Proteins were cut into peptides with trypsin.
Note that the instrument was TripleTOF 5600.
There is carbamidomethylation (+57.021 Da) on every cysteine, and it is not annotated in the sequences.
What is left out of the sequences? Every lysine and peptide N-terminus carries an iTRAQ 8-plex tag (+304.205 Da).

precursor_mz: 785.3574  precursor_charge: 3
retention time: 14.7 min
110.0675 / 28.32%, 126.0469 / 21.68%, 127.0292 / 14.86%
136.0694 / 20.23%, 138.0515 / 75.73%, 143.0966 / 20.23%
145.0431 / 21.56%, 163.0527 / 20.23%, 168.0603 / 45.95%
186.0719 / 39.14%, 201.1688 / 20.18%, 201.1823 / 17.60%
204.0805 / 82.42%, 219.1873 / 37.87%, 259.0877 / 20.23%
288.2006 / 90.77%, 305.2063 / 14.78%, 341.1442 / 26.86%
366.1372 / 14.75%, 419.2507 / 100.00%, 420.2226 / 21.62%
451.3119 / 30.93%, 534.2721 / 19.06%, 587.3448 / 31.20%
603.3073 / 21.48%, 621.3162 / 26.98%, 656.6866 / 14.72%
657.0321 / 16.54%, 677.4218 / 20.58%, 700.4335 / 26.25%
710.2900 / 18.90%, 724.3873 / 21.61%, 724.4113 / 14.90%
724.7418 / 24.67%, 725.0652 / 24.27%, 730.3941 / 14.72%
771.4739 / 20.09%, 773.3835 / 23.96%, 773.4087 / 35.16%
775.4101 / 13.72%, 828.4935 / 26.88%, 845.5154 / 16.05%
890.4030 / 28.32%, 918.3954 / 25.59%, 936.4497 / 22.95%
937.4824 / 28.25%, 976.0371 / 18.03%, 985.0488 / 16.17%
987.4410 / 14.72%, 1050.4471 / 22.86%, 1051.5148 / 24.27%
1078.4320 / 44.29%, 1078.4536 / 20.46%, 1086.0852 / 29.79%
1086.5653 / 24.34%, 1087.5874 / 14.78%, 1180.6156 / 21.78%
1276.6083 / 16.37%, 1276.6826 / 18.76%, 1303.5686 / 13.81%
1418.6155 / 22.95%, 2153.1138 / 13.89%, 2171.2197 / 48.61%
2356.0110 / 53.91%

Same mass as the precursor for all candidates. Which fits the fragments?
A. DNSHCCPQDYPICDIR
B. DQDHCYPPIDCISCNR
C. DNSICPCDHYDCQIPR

Answer: A
Matched fragment ions of the b and y series: 9 for A, 0 for B and 2 for C.

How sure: 98%
Peak identities:
- 288.20: y2
- 534.27: b2
- 603.31: b3-H2O
- 621.32: b3
- 773.41: y6
- 890.40: a5
- 918.40: b5
- 936.45: y7
- 1078.43: b6
- 1276.61: y10
- 1303.57: b8
- 1418.62: y11-H2O